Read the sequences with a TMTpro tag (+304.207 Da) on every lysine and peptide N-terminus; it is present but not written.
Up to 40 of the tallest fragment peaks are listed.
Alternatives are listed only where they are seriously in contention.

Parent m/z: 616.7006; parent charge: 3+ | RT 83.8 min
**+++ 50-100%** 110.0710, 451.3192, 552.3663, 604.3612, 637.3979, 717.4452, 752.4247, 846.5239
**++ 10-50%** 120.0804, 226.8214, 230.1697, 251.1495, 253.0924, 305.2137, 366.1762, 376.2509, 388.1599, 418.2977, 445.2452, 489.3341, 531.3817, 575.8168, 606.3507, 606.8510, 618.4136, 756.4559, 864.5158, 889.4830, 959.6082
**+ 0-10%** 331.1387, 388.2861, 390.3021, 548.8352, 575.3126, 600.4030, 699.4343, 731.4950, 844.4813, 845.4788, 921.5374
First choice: IISLDIHDWK (confidence 99%)
Mods: only the fixed ones | Molecular formula: C74[13C]14H140N16[15N]4O22 | Calculated mass: 1847.0802 Da | Backbone bonds with an ion: 9 of 9 | Protein: Putative sun protein (sun, Q6MNX6) | Protein positions: 245-254 | Observed mass: 1847.080 Da | Residues the ladder does not order: none
Peak labels: 846.52 (b5), 451.32 (y1), 752.42 (y3), 637.40 (y2), 110.07 (imm H), 418.30 (b1), 445.25 (y4^2+), 531.38 (b2), 959.61 (b6), 253.09 (internal HD), 618.41 (b3), 305.21 (tag ion), 606.85 (b8^2+ M+1), 606.35 (b8^2+), 889.48 (y4), 251.15 (internal IH), 366.18 (internal DIH), 390.30 (a1), 600.40 (b3-H2O), 731.50 (b4), 548.84 (b7^2+)
Apparently also in the isolation window: AIDLFGGNGFTK/3 at m/z 616.69, with 489.33 (b2), 552.37 (y2), 604.36 (b3), 699.43 (y3), 717.45 (b4), 756.46 (y4), 864.52 (b5), 921.54 (b6)

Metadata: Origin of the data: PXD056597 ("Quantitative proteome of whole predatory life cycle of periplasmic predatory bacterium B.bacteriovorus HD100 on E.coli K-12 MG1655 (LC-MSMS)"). Biological source: Bdellovibrio bacteriovorus HD100. Experimental condition: strain: HD100 and K-12 MG1655; material: cell pellet; genotype: wild type; medium: Ca/HEPES buffer. Digestion protease: trypsin. The measurements were made on Orbitrap Fusion Lumos.